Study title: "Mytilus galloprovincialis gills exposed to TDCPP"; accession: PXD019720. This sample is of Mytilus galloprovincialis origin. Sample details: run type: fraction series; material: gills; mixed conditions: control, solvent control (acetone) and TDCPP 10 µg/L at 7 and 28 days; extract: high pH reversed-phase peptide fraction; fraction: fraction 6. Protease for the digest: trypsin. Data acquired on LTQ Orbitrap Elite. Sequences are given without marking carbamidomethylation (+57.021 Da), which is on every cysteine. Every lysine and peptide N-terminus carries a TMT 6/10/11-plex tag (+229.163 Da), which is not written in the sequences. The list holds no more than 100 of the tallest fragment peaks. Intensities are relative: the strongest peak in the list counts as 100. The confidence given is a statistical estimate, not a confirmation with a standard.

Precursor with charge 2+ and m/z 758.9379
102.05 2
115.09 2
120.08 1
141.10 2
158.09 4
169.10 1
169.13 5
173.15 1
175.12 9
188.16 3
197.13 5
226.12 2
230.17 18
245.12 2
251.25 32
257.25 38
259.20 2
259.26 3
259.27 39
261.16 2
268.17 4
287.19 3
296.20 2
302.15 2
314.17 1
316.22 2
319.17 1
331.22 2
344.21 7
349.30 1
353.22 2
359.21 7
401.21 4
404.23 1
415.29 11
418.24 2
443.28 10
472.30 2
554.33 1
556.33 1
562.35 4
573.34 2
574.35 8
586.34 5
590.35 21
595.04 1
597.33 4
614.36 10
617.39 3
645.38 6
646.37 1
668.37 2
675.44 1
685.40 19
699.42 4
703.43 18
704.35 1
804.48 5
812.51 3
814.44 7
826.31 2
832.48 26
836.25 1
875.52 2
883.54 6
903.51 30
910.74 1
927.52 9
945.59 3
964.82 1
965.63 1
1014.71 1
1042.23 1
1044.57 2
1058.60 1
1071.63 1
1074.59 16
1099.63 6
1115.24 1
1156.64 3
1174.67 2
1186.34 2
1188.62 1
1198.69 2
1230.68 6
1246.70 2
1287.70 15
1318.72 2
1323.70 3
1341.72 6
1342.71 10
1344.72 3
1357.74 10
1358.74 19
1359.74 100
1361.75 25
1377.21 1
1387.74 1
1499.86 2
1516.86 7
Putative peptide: GGVFLEAPVVGSR - near certain
Calculated monoisotopic mass: 1515.8612 Da; Mass error: +0.0 ppm; Bonds covered: 10 of 12; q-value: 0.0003; Protein match: Cytokine-like nuclear factor N-PAC (MGAL_10B076947, A0A8B6GPA0); Residues: 201-213; Organism: Mytilus galloprovincialis
Fragment matches:
* 102.05 = imm E
* 120.08 = imm F
* 158.09 = y1-NH3
* 175.12 = y1
* 230.17 = intact tag
* 245.12 = y2-NH3
* 259.20 = a1
* 268.17 = internal APV
* 287.19 = b1
* 296.20 = internal PVV
* 302.15 = y3-NH3
* 314.17 = internal LEA
* 316.22 = a2
* 319.17 = y3
* 344.21 = b2
* 353.22 = internal PVVG
* 401.21 = y4-NH3
* 415.29 = a3
* 418.24 = y4
* 443.28 = b3
* 562.35 = a4
* 590.35 = b4
* 597.33 = y6-NH3
* 614.36 = y6
* 668.37 = y7-NH3
* 675.44 = a5
* 685.40 = y7
* 703.43 = b5
* 804.48 = a6
* 814.44 = y8
* 832.48 = b6
* 875.52 = a7
* 903.51 = b7
* 927.52 = y9
* 1074.59 = y10
* 1099.63 = b9
* 1156.64 = y11-NH3
* 1198.69 = b10
* 1230.68 = y12
* 1516.86 = precursor